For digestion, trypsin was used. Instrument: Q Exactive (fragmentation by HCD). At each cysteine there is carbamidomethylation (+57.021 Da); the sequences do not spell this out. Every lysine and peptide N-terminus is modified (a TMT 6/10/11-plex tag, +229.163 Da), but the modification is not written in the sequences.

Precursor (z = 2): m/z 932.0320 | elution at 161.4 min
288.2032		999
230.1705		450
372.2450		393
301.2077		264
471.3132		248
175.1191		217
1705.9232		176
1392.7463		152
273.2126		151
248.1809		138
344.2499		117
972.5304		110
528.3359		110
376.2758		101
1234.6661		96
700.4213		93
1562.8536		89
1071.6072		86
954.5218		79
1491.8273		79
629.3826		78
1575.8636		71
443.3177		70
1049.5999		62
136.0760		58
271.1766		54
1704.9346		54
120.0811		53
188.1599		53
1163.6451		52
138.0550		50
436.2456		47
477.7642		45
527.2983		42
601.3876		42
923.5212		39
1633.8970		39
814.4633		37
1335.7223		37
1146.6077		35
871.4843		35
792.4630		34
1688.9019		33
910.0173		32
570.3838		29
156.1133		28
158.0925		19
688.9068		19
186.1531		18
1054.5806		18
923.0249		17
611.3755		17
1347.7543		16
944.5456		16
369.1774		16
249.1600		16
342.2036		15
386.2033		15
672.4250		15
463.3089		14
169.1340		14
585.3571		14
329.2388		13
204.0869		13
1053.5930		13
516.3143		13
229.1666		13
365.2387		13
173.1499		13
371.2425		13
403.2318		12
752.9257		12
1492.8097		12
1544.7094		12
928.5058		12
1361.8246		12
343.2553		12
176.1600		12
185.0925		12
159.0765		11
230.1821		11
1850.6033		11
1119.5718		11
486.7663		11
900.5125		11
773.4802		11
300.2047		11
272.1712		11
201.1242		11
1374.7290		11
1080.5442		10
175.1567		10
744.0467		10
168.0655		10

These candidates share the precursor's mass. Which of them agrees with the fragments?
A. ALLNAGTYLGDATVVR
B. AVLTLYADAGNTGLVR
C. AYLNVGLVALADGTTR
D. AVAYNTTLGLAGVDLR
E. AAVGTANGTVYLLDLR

Answer: E, AAVGTANGTVYLLDLR. Matching the b and y ions to the spectrum gives 3 for A, 3 for B, 3 for C, 8 for D and 24 for E.

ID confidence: secure
Interpreted peaks:
| m/z | ion |
|---|---|
| 136.08 | Y immonium |
| 158.09 | y1-NH3 |
| 159.08 | internal GT |
| 175.12 | y1 |
| 201.12 | internal TV |
| 230.17 | tag ion |
| 271.18 | y2-NH3 |
| 273.21 | a1 |
| 288.20 | y2 |
| 301.21 | b1 |
| 342.20 | internal LLD |
| 344.25 | a2 |
| 372.25 | b2 |
| 386.20 | y3-NH3 |
| 403.23 | y3 |
| 443.32 | a3 |
| 471.31 | b3 |
| 516.31 | y4 |
| 528.34 | b4 |
| 601.39 | a5 |
| 611.38 | b5-H2O |
| 629.38 | b5 |
| 672.43 | a6 |
| 700.42 | b6 |
| 792.46 | y6 |
| 814.46 | b7 |
| 871.48 | b8 |
| 923.02 | precursor-H2O++ |
| 923.52 | precursor-NH3++ |
| 954.52 | b9-H2O |
| 972.53 | b9 |
| 1049.60 | y9 |
| 1053.59 | b10-H2O |
| 1054.58 | b10-NH3 |
| 1071.61 | b10 |
| 1146.61 | y10-NH3 |
| 1163.65 | y10 |
| 1234.67 | b11 |
| 1335.72 | y12 |
| 1347.75 | b12 |
| 1374.73 | y13-H2O |
| 1392.75 | y13 |
| 1491.83 | y14 |
| 1562.85 | y15 |
| 1575.86 | b14 |